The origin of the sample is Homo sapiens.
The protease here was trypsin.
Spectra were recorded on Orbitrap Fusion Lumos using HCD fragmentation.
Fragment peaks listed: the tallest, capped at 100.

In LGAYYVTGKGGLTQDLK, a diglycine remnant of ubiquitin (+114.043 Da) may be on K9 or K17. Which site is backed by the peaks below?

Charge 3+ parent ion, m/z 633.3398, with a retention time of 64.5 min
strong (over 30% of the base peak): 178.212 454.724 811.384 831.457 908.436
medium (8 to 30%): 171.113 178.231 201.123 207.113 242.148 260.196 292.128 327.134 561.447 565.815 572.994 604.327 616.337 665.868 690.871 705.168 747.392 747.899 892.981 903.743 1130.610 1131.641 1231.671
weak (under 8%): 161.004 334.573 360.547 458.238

y2 at 260.196 and y5 at 604.327 will fit K9 but will not fit K17. K9 is the modified position, so the peptide reads LGAYYVTGK[+114.0429]GGLTQDLK.

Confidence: 99%
Interpreted peaks:
ion	m/z
b2	171.11
internal VT	201.12
b3	242.15
y2	260.20
internal GAY	292.13
internal YY	327.13
y10^2	565.82
y5	604.33
y11^2	616.34
y12^2	665.87
y13^2	747.39
y13^2 isotope	747.90
b15-NH3^2	811.38
y8	831.46
y10	1130.61
y11	1231.67